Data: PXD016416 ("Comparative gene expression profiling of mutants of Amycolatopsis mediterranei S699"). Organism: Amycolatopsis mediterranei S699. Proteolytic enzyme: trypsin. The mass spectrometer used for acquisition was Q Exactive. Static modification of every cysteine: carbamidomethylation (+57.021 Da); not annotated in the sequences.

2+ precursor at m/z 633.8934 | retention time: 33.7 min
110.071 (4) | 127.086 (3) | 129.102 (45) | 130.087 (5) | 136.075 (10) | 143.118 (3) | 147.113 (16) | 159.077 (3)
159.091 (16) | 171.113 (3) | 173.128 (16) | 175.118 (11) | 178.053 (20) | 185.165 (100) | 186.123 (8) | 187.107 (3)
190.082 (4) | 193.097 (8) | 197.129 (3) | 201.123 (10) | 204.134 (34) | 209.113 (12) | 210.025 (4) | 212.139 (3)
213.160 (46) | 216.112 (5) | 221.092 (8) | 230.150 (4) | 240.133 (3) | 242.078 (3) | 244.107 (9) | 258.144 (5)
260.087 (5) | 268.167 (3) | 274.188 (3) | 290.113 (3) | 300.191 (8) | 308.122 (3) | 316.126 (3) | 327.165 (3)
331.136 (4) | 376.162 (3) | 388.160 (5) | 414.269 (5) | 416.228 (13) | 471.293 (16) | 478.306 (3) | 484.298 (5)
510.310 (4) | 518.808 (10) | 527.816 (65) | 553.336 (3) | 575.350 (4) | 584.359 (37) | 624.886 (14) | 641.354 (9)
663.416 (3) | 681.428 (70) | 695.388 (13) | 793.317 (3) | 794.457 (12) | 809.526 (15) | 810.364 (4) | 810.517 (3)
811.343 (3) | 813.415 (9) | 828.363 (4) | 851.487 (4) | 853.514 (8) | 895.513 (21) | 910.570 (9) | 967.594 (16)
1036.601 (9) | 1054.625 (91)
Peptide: VLSGTKPLGPLGK
Conf.: almost certain
Not ruled out: none found
Mods: none
Monoisotopic mass: 1265.7707 Da
Intensity explained: 72%
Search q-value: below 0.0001
Protein: Glucose-6-phosphate 1-dehydrogenase (zwf, A0A9R0U899)
Protein positions: 289-301
Neutral mass: 1265.772 Da
Fragment matches: 129.102 = y1-H2O; 130.087 = y1-NH3; 143.118 = int. LG-CO; 147.113 = y1; 159.077 = int. GT; 171.113 = int. LG; 173.128 = int. LS-CO; 185.165 = a2; 186.123 = y2-H2O; 187.107 = y2-NH3; 201.123 = int. LS; 204.134 = y2; 212.139 = int. TK-H2O; 213.160 = b2; 230.150 = int. TK; 240.133 = int. LSG-H2O; 258.144 = int. LSG; 268.167 = int. PLG; 300.191 = b3; 414.269 = y4; 471.293 = y5; 478.306 = int. PLGPL; 484.298 = y10 2+; 518.808 = y11-H2O 2+; 527.816 = y11 2+; 575.350 = y12-H2O 2+; 584.359 = y12 2+; 624.886 = precursor-H2O 2+; 681.428 = y7; 809.526 = y8; 853.514 = b9; 910.570 = y9; 967.594 = y10; 1054.625 = y11